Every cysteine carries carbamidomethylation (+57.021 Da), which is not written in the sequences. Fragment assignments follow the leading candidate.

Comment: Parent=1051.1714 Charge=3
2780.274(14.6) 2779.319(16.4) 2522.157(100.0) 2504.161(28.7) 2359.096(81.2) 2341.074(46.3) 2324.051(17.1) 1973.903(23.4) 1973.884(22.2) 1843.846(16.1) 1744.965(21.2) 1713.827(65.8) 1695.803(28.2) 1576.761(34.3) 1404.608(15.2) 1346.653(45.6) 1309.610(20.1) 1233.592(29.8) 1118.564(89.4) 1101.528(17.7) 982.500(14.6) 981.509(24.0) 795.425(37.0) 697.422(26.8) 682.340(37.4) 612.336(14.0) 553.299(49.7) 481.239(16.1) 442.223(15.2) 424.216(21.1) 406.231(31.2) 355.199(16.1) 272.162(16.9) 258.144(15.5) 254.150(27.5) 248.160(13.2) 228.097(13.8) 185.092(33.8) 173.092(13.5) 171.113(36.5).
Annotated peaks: y2 = 248.160, y4 = 406.231, y5 = 553.299, y6 = 682.340, y7 = 795.425, y8 = 981.509, y9 = 1118.564, y10 = 1233.592, y13 = 1576.761, y14 = 1713.827, y16 = 1973.903, y20 = 2359.096, y21 = 2522.157, y24 = 2779.319, b2 = 171.113, b3 = 272.162, y9-NH3 = 1101.528, y14-H2O = 1695.803, y20-H2O = 2341.074, y21-H2O = 2504.161, y22-NH3++ = 1309.610, b3-H2O = 254.150, b4-H2O = 355.199, b5-H2O = 442.223, b7-H2O = 612.336, internal AT = 173.092, internal SGL = 258.144, internal HTEI = 481.239
Sequence: VATTSGLYGTNLMEHTEIDHWLEFSATK (99%)
Modifications: none; Elemental formula: C140H211N35O46S; Precursor error: -1.4 ppm; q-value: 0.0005; Order not fixed by the main ion series: V1-A2, S5-L7, G9-L12, M13-E14, T16-I18, S25-A26, T27-K28

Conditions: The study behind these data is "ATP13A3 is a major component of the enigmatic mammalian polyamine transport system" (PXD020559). In terms of species, the sample is from Cricetulus griseus. Membrane fractions solubilised with amphipol A8-35, reduced with DTT, alkylated with iodoacetamide, trypsin digested; label-free nano LC-MS/MS (uPAC column, Ultimate 3000) on a Q Exactive HF, HCD fragmentation, processed with MaxQuant. Proteolytic enzyme: trypsin. The experiment used Q Exactive HF as its mass spectrometer. Charge deconvolution was applied to those fragments whose charge was readable.